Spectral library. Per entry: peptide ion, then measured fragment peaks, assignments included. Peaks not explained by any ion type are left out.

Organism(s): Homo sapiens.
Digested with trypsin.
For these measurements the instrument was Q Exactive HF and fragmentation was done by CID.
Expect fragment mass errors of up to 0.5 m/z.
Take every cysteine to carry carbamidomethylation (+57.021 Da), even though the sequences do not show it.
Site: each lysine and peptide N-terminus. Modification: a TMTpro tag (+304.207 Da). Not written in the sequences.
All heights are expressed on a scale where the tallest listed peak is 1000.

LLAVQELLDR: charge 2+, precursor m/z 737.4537
390.23(253) (a(1))
418.27(855) (b(1))
516.30(577) (y(4))
531.41(590) (b(2))
602.42(669) (b(3))
645.41(231) (y(5))
701.45(889) (b(4))
728.56(376) (prec-H2O²⁺)
829.52(269) (b(5))
872.51(316) (y(7))
943.51(568) (y(8))
958.56(537) (b(6))
1056.56(1000) (y(9))
1057.58(262) (y(9) M+1)
1071.64(262) (b(7))
1299.70(859) (b(9))
Match confidence: confident